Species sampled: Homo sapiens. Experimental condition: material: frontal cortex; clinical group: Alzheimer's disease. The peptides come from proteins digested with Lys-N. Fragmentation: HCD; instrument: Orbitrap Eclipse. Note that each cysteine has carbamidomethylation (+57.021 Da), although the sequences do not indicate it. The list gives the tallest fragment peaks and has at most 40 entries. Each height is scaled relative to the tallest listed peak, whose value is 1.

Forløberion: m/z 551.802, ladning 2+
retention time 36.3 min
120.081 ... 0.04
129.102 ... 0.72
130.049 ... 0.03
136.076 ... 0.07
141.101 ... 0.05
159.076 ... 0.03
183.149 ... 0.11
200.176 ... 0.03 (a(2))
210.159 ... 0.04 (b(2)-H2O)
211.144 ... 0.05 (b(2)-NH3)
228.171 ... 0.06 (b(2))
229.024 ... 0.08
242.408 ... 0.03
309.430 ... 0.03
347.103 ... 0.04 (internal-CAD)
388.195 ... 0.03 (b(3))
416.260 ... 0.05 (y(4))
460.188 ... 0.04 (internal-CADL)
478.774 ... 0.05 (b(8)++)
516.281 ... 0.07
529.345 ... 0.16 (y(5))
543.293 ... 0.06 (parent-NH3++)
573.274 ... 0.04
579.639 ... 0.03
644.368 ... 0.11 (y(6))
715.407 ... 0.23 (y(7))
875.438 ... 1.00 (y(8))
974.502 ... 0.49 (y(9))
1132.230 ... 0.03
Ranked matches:
  KVCADLIRGA, probability 99%
Elemental formula: C46H83N15O14S | Share of listed intensity explained: 64% | Bond coverage: 7 of 9 | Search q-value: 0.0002 | Source protein: Small ribosomal subunit protein uS10 (RPS20, P60866) | Stretches of unproven order: I7-R8, G9-A10